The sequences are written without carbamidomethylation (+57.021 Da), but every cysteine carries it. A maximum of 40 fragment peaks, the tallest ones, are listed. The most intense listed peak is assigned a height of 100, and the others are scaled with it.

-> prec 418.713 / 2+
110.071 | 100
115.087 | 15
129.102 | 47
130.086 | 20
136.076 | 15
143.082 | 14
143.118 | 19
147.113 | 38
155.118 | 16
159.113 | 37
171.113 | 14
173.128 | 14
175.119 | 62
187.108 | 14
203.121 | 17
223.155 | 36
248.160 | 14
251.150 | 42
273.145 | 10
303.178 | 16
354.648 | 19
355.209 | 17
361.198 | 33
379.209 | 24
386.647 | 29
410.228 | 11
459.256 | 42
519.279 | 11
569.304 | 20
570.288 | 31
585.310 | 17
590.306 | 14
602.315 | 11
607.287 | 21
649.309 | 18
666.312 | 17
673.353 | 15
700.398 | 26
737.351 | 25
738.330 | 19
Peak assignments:
129.102,y_1-H2O
147.113,y_1
737.351,y_7
130.086,y_1-NH3
143.118,a_2
666.312,y_6
673.353,y_7-CH4SO
171.113,b_2
602.315,y_6-CH4SO
519.279,y_5
Likeliest peptide: VAM[Oxidation]TEAAK, 0.90
Formula: C34H61N9O13S
Matched intensity: 22%
Bonds covered: 4 of 7
Precursor neutral mass: 835.411 Da
Probable co-eluting peptide: HLQPNTK, charge 2, m/z 419.23; its peaks: y_2 248.160, b_2 251.150, b_3 379.209, y_4 459.256, b_5 590.306, y_6 700.398

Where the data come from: Protease used: trypsin. Recorded with HCD fragmentation (instrument: Orbitrap Exploris 480).